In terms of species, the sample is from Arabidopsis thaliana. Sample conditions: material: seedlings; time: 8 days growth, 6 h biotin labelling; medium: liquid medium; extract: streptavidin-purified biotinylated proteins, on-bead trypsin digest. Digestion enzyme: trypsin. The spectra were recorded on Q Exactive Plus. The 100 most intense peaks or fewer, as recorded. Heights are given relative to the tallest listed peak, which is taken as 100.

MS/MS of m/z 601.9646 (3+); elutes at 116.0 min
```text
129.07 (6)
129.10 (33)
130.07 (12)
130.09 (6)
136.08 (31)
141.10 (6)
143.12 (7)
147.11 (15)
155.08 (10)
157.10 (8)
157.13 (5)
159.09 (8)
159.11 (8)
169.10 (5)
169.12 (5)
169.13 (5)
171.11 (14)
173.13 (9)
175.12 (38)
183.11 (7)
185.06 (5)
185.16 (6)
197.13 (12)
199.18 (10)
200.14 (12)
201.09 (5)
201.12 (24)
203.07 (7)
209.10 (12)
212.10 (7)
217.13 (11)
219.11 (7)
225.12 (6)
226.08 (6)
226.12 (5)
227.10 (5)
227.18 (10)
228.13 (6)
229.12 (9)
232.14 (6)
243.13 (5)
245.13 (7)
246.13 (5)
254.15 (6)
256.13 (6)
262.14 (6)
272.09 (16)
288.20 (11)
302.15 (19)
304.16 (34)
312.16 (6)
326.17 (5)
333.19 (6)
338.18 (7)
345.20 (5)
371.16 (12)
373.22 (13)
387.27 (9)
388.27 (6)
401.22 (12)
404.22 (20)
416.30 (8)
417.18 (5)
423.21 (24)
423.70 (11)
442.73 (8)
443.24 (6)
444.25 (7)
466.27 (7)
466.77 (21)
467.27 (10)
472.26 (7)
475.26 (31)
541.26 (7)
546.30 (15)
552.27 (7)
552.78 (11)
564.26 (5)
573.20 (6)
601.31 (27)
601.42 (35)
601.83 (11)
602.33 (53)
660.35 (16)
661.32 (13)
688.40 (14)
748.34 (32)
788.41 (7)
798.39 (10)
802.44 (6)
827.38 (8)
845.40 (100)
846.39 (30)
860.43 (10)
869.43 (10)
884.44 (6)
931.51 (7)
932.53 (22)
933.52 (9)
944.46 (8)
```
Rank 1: DSSVVAPGFVPSELDER
Chance of being right: 90%
Elemental formula: C78H122N20O29; Precursor error: +1.8 ppm; Explained intensity: 29%; Backbone bonds with an ion: 7 of 16; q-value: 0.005; Order not fixed by the main ion series: D1-S2, S3-F9, E13-D15
Assignments: 175.12: y1+, 185.06: b2-H2O+, 203.07: b2+, 226.12: int APG, 272.09: b3-H2O+, 302.15: int PGF, 304.16: y2+, 371.16: b4-H2O+, 401.22: int PGFV, 423.21: y7++, 423.70: y7++ isotope, 541.26: b6-H2O+, 661.32: y5+, 748.34: y6+, 827.38: y7-H2O+, 845.40: y7+, 860.43: b9+, 944.46: y8+